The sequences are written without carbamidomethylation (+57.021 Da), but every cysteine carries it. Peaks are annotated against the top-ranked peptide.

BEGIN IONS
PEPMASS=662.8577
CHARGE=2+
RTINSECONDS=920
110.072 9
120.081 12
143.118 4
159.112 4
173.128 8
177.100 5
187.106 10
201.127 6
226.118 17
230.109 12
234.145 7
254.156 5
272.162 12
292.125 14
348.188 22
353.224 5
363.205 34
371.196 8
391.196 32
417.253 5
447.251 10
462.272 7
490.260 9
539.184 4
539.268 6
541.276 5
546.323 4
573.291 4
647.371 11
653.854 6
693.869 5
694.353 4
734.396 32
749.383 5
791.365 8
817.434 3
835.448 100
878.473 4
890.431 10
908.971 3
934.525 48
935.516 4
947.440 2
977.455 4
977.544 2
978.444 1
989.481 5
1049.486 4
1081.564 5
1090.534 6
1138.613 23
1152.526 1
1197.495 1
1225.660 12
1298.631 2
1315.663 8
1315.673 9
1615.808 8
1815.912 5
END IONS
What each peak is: y2 +SK = 234.145, y3 +N = 348.188, y4 +V = 447.251, y5 +V = 546.323, y6 +T = 647.371, y7 +S = 734.396, y8 +T = 835.448, y9 +V = 934.525, y11 +GF = 1138.613, y12 +S = 1225.660, b2 +VS = 187.106, b4 +GF = 391.196, b5 +V = 490.260, b9 = 878.473, b10 +V = 977.544, y8-18 = 817.434, b3-18 = 226.118, a2 = 159.112, a4 = 363.205, a5 = 462.272, prec-18^2 = 653.854, imm F = 120.081
First choice: VSGFVTSTVVNSK, 0.99
PTMs: none
Chemical formula: C58H97N15O20

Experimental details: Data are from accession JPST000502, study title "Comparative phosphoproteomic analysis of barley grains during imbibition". Sample conditions: organism: Hordeum vulgare; strain: Golden Promise; material: embryo; extract: phosphopeptide enrichment (HAMMOC, titania). Digestion: trypsin. Spectra from TripleTOF 5600.